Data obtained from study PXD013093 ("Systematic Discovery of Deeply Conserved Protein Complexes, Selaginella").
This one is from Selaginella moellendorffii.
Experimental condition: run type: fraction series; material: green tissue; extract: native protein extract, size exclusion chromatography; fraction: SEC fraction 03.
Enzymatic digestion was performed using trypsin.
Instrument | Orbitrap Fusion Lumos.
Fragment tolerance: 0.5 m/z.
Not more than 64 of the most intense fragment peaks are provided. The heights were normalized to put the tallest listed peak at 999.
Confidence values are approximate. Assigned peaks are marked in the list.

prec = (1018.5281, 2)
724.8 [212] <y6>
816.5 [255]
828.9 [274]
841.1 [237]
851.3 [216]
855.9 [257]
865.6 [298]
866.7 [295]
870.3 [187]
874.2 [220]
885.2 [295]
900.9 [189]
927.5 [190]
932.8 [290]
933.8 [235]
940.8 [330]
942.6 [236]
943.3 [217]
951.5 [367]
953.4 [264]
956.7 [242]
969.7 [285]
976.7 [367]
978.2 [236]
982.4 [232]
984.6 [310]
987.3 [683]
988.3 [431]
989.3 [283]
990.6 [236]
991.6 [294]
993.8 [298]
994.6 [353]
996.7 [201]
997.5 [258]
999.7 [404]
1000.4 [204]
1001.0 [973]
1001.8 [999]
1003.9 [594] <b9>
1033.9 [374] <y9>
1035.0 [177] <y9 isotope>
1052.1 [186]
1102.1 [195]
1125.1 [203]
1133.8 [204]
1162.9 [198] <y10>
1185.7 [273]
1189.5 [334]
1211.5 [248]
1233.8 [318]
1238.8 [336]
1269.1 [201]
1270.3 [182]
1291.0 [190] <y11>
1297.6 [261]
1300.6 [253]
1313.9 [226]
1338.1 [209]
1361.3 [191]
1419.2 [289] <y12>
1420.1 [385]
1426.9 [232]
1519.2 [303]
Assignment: SNM[+15.9949]GLVQQEPVLFSTTIR
Confidence: strong
Mods: oxidation on M3; Precursor mass error: +0.4 ppm; Explained intensity: 11%; Observed mass: 2035.042 Da